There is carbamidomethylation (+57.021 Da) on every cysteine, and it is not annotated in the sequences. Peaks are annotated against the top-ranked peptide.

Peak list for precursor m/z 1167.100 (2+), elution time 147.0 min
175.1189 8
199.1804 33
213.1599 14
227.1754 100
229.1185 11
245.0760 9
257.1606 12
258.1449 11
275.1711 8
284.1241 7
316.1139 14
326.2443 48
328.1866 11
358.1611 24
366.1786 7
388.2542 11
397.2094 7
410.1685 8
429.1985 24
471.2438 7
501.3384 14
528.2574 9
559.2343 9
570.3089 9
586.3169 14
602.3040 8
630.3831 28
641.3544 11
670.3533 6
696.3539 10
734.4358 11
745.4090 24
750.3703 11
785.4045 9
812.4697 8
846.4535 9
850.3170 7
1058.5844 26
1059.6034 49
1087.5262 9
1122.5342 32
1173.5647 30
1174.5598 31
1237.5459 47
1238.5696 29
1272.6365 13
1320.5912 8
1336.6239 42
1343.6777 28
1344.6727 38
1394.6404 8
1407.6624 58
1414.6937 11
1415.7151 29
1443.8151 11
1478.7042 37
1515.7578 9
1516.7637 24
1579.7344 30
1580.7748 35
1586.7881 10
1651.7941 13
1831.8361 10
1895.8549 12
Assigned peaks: 275.1711 is y2 +QK, 388.2542 is y3 +I, 501.3384 is y4 +L, 630.3831 is y5 +E, 745.4090 is y6 +D, 846.4535 is y7 +T, 1122.5342 is y9 +M(+15.99)E, 1237.5459 is y10 +D, 1336.6239 is y11 +V, 1407.6624 is y12 +A, 1478.7042 is y13 +A, 1579.7344 is y14 +T, 227.1754 is b2 +IL, 326.2443 is b3 +V, 257.1606 is y2-H2O, 258.1449 is y2-NH3, 1173.5647 is y10-CH4SO, 1272.6365 is y11-CH4SO, 1515.7578 is y14-CH4SO, 1586.7881 is y15-CH4SO, 199.1804 is a2, 213.1599 is LV internal, 229.1185 is LD internal, 245.0760 is DE internal, 316.1139 is DEA internal, 328.1866 is VLD internal, 358.1611 is LDE internal, 429.1985 is LDEA internal, 471.2438 is DELI internal, 1174.5598 is y10-CH4SO isotope
Top hit: ILVLDEATAAVDM(+15.99)ETDELIQK
Confidence: probable
Molecular formula: C100H169N23O38S
Intensity explained: 60%
Bond coverage: 14 of 20
Precursor neutral mass: 2332.185 Da
Residues whose order the peaks leave open: L4-A7, M13-E14, Q20-K21

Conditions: This one is from Mytilus edulis. Experimental condition: material: digestive gland mitochondria; extract: phosphoprotein enrichment; treatment: hypoxia-reoxygenation (10 min anoxia, 15 min reoxygenation). The sample was digested using trypsin. Instrument | Q Exactive.